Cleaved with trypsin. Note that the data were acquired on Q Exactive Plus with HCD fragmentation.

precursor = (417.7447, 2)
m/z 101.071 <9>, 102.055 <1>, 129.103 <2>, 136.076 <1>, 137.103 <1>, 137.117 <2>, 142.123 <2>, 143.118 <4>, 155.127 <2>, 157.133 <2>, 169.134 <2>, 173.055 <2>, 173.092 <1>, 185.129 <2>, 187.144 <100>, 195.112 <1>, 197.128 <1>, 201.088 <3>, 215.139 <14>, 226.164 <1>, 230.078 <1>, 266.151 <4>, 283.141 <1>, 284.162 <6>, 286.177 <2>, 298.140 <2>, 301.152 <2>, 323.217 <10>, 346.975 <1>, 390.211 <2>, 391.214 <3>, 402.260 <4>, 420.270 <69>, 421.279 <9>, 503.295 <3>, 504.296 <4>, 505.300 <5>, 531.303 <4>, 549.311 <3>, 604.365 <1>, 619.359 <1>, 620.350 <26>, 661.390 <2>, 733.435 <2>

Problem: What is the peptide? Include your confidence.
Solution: TLAEPPAK(+8.01) [0.99]

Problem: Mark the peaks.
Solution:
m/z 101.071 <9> n/a, 102.055 <1> imm E, 129.103 <2> n/a, 136.076 <1> n/a, 137.103 <1> n/a, 137.117 <2> y1-H2O+, 142.123 <2> n/a, 143.118 <4> n/a, 155.127 <2> y1+, 157.133 <2> int LA-CO, 169.134 <2> n/a, 173.055 <2> n/a, 173.092 <1> int AE-CO, 185.129 <2> int LA, 187.144 <100> a2+, 195.112 <1> int PP, 197.128 <1> b2-H2O+, 201.088 <3> int AE, 215.139 <14> b2+, 226.164 <1> y2+, 230.078 <1> n/a, 266.151 <4> int PPA, 283.141 <1> n/a, 284.162 <6> n/a, 286.177 <2> b3+, 298.140 <2> int AEP, 301.152 <2> n/a, 323.217 <10> y3+, 346.975 <1> n/a, 390.211 <2> n/a, 391.214 <3> n/a, 402.260 <4> y4-H2O+, 420.270 <69> y4+, 421.279 <9> n/a, 503.295 <3> n/a, 504.296 <4> n/a, 505.300 <5> n/a, 531.303 <4> y5-H2O+, 549.311 <3> y5+, 604.365 <1> n/a, 619.359 <1> n/a, 620.350 <26> y6+, 661.390 <2> n/a, 733.435 <2> y7+

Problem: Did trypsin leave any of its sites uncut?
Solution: No, none.

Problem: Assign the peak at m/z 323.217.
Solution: m/z 323.217 represents y3+, namely the last 3 residues (PAK), charge 1+.

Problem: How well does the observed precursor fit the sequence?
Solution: Calc. m/z 417.7442, error +1.2 ppm.